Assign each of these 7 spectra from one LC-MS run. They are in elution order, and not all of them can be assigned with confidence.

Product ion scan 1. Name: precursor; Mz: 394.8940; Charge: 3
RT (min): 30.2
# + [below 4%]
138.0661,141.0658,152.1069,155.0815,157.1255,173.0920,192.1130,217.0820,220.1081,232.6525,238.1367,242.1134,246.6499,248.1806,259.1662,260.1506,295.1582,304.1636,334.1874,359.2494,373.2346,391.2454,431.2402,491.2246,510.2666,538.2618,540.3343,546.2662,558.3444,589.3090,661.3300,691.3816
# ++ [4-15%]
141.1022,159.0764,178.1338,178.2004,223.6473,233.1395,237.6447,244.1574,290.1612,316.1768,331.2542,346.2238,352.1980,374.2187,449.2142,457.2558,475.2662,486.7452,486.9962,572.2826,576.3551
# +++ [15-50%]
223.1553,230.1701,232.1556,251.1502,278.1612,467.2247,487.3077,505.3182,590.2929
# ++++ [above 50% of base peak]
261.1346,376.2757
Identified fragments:
  376.2757 y1 +K(tmt)
  505.3182 y2 +E
  576.3551 y3 +A
  691.3816 y4 +D
  251.1502 b2 +LH
  246.6499 b4++ +QL
  304.1636 b5++ +D
  359.2494 y1-NH3
  487.3077 y2-H2O
  244.1574 y2-H2O++
  558.3444 y3-H2O
  233.1395 b2-H2O
  475.2662 b4-NH3
  237.6447 b4-H2O++
  238.1367 b4-NH3++
  589.3090 b5-H2O
  590.2929 b5-NH3
  295.1582 b5-H2O++
  661.3300 b6-NH3
  223.1553 a2
  230.1701 cleaved tag
Top hit: LHQLDAEK(tmt), 98%

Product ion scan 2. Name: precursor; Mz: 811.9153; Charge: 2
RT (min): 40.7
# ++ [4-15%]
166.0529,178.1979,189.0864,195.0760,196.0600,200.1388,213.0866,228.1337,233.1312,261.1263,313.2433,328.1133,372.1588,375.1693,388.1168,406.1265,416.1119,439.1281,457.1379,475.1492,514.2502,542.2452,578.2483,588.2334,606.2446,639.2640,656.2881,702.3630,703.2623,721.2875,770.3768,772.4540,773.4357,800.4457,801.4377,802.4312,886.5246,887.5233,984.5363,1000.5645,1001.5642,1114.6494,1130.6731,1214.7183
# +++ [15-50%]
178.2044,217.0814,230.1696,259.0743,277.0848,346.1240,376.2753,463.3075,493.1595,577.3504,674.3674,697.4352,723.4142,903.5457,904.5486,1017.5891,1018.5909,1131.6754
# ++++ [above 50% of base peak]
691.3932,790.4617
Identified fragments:
  376.2753 y1 +K(tmt)
  463.3075 y2 +S
  577.3504 y3 +N
  691.3932 y4 +N
  790.4617 y5 +V
  903.5457 y6 +I
  1017.5891 y7 +N
  1130.6731 y8 +L
  217.0814 b2 +SE
  346.1240 b3 +E
  493.1595 b4 +M(ox)
  606.2446 b5 +L
  674.3674 y4-NH3
  772.4540 y5-H2O
  773.4357 y5-NH3
  886.5246 y6-NH3
  1000.5645 y7-NH3
  328.1133 b3-H2O
  475.1492 b4-H2O
  542.2452 b5-CH4SO
  588.2334 b5-H2O
  656.2881 b6-CH4SO
  703.2623 b6-NH3
  189.0864 a2
  578.2483 a5
  200.1388 internal-LN-CO
  228.1337 internal-LN
  233.1312 internal-M(ox)L-CO
  259.0743 internal-EM(ox)-H2O
  261.1263 internal-M(ox)L
  277.0848 internal-EM(ox)
  375.1693 internal-M(ox)LN
  388.1168 internal-EEM(ox)-H2O
  406.1265 internal-EEM(ox)
  230.1696 cleaved tag
  887.5233 y6-NH3 M+1
Top hit: SEEM(ox)LNIVNNSK(tmt), 99%

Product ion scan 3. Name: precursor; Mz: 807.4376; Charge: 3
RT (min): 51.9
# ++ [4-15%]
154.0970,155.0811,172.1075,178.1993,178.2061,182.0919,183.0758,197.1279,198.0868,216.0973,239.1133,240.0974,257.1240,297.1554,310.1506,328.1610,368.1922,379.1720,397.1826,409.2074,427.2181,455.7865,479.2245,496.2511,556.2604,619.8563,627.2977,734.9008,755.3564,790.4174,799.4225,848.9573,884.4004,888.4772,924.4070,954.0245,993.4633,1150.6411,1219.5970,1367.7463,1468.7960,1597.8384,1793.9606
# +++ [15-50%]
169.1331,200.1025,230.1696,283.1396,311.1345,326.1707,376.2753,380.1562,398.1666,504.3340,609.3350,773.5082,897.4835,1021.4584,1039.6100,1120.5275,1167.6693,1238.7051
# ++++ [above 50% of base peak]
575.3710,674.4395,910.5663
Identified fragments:
  376.2753 y1 +K(tmt)
  504.3340 y2 +Q
  575.3710 y3 +A
  674.4395 y4 +V
  773.5082 y5 +V
  910.5663 y6 +H
  455.7865 y6++
  1039.6100 y7 +E
  1167.6693 y8 +Q
  1238.7051 y9 +A
  619.8563 y9++
  1367.7463 y10 +E
  1468.7960 y11 +T
  734.9008 y11++
  1597.8384 y12 +E
  799.4225 y12++
  848.9573 y13++ +V
  1793.9606 y14 +P
  897.4835 y14++
  954.0245 y15++ +L
  200.1025 b2 +QA
  257.1240 b3 +G
  328.1610 b4 +A
  1150.6411 y8-NH3
  790.4174 y12-H2O++
  888.4772 y14-H2O++
  182.0919 b2-H2O
  183.0758 b2-NH3
  239.1133 b3-H2O
  240.0974 b3-NH3
  310.1506 b4-H2O
  311.1345 b4-NH3
  397.1826 b5-H2O
  398.1666 b5-NH3
  496.2511 b6-H2O
  609.3350 b7-H2O
  172.1075 a2
  169.1331 internal-PV-CO
  197.1279 internal-PV
  198.0868 internal-GAS-H2O
  216.0973 internal-GAS
  326.1707 internal-PVE
  427.2181 internal-PVET
  556.2604 internal-PVETE
  627.2977 internal-PVETEA
  230.1696 cleaved tag
Top hit: QAGASVLPVETEAQEHVVAQK(tmt), 99%

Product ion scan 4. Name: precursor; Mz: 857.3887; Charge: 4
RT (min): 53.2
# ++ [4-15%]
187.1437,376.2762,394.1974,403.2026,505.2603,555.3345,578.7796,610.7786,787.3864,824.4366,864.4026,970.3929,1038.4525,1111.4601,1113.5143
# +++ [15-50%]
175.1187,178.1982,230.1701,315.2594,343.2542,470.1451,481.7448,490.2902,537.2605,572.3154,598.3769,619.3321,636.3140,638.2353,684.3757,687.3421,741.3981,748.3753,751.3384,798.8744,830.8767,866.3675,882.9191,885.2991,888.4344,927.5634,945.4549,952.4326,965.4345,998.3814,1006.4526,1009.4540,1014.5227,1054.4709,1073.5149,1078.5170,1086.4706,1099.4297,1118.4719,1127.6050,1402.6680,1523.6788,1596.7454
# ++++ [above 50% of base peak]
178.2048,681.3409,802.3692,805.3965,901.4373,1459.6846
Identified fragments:
  175.1187 y1 +R
  636.3140 y5
  751.3384 y6 +D
  866.3675 y7 +D
  965.4345 y8 +V
  1078.5170 y9 +L
  1523.6788 y13
  830.8767 y14++ +H
  1038.4525 y18++
  343.2542 b1 +(tmt)-I
  952.4326 b6
  1009.4540 b7 +G
  1118.4719 b18++
  572.3154 y5-CH4SO
  687.3421 y6-CH4SO
  802.3692 y7-CH4SO
  901.4373 y8-CH4SO
  1014.5227 y9-CH4SO
  1127.6050 y10-CH4SO
  1402.6680 y12-CH4SO
  1459.6846 y13-CH4SO
  1596.7454 y14-CH4SO
  798.8744 y14-CH4SO++
  1006.4526 y18-CH4SO++
  1086.4706 y19-NH3++
  315.2594 a1
  470.1451 internal-HGC(cam)D
  638.2353 internal-PAHGC(cam)D
  230.1701 cleaved tag
Top hit: (tmt)-IM(diox)EEGMGQTISC(cam)PAHGC(cam)DILVDDNTVM(ox)R, 35% or (tmt)-IMEEGM(diox)GQTISC(cam)PAHGC(cam)DILVDDNTVM(ox)R, 5%
The fragments leave the site open.

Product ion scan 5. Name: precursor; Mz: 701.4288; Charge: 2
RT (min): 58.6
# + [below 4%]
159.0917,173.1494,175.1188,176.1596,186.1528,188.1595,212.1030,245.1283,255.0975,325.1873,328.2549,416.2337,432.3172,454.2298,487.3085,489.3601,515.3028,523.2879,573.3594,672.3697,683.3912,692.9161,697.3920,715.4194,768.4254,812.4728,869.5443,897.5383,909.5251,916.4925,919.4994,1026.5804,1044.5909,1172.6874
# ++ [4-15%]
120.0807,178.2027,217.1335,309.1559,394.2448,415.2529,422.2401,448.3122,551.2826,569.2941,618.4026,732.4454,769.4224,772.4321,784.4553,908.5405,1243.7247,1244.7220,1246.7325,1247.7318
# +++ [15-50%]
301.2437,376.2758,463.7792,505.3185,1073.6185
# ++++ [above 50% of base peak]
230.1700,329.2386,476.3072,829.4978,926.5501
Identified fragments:
  376.2758 y1 +K(tmt)
  505.3185 y2 +E
  618.4026 y3 +L
  732.4454 y4 +N
  829.4978 y5 +P
  415.2529 y5++
  926.5501 y6 +P
  463.7792 y6++
  1073.6185 y7 +F
  329.2386 b1 +(tmt)-V
  476.3072 b2 +F
  573.3594 b3 +P
  784.4553 b5 +PN
  897.5383 b6 +L
  1026.5804 b7 +E
  487.3085 y2-H2O
  715.4194 y4-NH3
  812.4728 y5-NH3
  908.5405 y6-H2O
  909.5251 y6-NH3
  301.2437 a1
  448.3122 a2
  869.5443 a6
  692.9161 precursor-NH3++
  212.1030 internal-PN
  217.1335 internal-FP-CO
  245.1283 internal-FP
  309.1559 internal-PPN
  325.1873 internal-PNL
  422.2401 internal-PPNL
  454.2298 internal-PNLE
  551.2826 internal-PPNLE
  120.0807 imm(F)
  230.1700 cleaved tag
Top hit: (tmt)-VFPPNLEK(tmt), 99%

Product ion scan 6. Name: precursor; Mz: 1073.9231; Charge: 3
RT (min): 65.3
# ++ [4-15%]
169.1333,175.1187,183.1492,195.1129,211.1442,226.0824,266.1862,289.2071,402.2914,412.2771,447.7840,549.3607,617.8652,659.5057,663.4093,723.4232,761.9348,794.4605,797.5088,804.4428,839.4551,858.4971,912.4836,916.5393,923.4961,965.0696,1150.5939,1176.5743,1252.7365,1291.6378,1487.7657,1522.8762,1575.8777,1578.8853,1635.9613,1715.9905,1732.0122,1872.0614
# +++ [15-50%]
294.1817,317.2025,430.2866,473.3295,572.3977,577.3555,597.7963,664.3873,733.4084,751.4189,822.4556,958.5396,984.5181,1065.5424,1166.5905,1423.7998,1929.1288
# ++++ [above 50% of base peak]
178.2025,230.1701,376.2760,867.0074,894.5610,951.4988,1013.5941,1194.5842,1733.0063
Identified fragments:
  376.2760 y1 +K(tmt)
  572.3977 y3 +PV
  797.5088 y5 +PQ
  894.5610 y6 +P
  447.7840 y6++
  1252.7365 y8 +W(ox)R
  1423.7998 y10 +GN
  1522.8762 y11 +V
  761.9348 y11++
  1635.9613 y12 +L
  1733.0063 y13 +P
  867.0074 y13++
  916.5393 y14++ +V
  1929.1288 y15 +P
  965.0696 y15++
  1013.5941 y16++ +P
  317.2025 b1 +(tmt)-S
  430.2866 b2 +L
  577.3555 b3 +F
  664.3873 b4 +S
  751.4189 b5 +S
  822.4556 b6 +A
  951.4988 b7 +E
  1065.5424 b8 +N
  1194.5842 b9 +E
  1291.6378 b10 +P
  1487.7657 b12 +PV
  1715.9905 y13-NH3
  858.4971 y13-NH3++
  412.2771 b2-H2O
  733.4084 b5-H2O
  804.4428 b6-H2O
  1176.5743 b9-H2O
  289.2071 a1
  402.2914 a2
  549.3607 a3
  723.4232 a5
  794.4605 a6
  1166.5905 a9
  183.1492 internal-PL-CO
  195.1129 internal-PP
  211.1442 internal-PL
  294.1817 internal-PPV
  230.1701 cleaved tag
Top hit: (tmt)-SLFSSAENEPPVPLVGNW(ox)RPPQPVK(tmt), 75%

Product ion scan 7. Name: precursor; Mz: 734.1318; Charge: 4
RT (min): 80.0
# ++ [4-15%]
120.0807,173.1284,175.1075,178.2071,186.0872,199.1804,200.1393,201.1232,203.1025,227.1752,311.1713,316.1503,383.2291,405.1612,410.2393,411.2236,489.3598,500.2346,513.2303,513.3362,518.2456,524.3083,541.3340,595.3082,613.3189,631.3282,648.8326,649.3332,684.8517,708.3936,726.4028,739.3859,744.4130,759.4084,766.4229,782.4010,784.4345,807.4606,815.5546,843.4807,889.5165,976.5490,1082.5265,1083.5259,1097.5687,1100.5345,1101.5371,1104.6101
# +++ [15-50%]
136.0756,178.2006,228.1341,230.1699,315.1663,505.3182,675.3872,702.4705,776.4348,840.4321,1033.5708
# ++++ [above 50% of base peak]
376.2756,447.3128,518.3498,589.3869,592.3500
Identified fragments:
  376.2756 y1 +K(tmt)
  505.3182 y2 +E
  592.3500 y3 +S
  739.3859 y4 +M(ox)
  840.4321 y5 +T
  1097.5687 y8 +GSL
  203.1025 b2 +TT
  405.1612 b4 +SD
  518.2456 b5 +L
  631.3282 b6 +L
  744.4130 b7 +L
  843.4807 b8 +V
  675.3872 y4-CH4SO
  776.4348 y5-CH4SO
  889.5165 y6-CH4SO
  976.5490 y7-CH4SO
  1033.5708 y8-CH4SO
  1104.6101 y9-CH4SO
  500.2346 b5-H2O
  613.3189 b6-H2O
  726.4028 b7-H2O
  175.1075 a2
  315.1663 internal-SNL
  316.1503 internal-SDL
  136.0756 imm(Y)
  230.1699 cleaved tag
Top hit: TTSDLLLVMSNLYSLNAGSLTM(ox)SEK(tmt), 99%

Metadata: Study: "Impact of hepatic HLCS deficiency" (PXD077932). Species of origin: Mus musculus. Conditions of this sample: run type: fraction series; material: liver; genotype: Hlcs floxed; time: 24 h fasted; tmt mix: eGFP-injected control and iCre-injected Hlcs liver knockout; fraction: 11. Protease used: trypsin. Precursors were fragmented using HCD; instrument: Orbitrap Fusion Lumos.